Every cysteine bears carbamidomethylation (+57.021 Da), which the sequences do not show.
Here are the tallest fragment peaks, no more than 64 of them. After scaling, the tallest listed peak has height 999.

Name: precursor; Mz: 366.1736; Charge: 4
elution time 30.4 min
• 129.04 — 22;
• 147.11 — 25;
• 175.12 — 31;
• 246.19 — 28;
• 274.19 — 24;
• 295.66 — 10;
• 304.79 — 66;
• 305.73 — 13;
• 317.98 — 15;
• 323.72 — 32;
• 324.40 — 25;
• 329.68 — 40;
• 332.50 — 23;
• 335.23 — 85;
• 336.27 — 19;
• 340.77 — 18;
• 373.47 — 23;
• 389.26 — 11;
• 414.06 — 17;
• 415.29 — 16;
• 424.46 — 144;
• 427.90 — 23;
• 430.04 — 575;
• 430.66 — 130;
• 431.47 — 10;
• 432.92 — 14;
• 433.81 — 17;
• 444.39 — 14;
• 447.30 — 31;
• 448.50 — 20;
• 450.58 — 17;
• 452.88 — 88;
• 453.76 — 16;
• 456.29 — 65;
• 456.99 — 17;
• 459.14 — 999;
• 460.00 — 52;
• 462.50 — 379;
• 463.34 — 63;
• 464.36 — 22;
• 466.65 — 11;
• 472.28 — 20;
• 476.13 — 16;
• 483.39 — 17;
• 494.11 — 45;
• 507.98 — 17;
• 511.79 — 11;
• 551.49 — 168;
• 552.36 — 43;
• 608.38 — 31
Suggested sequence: SSWDKIHCICR (0.99)
Modified residues: only the fixed ones; Monoisotopic mass: 1460.6653 Da; Precursor error: +0.0 ppm; Share of listed intensity explained: 37%; Bond coverage: 5 of 10; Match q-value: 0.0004; Residues the ladder does not order: S2-W3, D4-I6, C8-I9, C10-R11
Explained peaks: 147.11 a2, 335.23 y2, 373.47 y5(2+), 427.90 b7(2+), 459.14 y10(3+), 551.49 y8(2+), 608.38 y4

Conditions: The sample comes from Sus scrofa domesticus. Recorded for this sample: strain: Pietrain; material: ejaculated spermatozoa; health: mature fertile; fraction: gel band 3; extract: SDS extraction, SDS-PAGE in-gel tryptic digest. Proteins were subjected to digestion with trypsin. The measurements used LTQ Orbitrap Velos as the mass spectrometer and CID for fragmentation. Fragment m/z values are accurate only to about 0.5.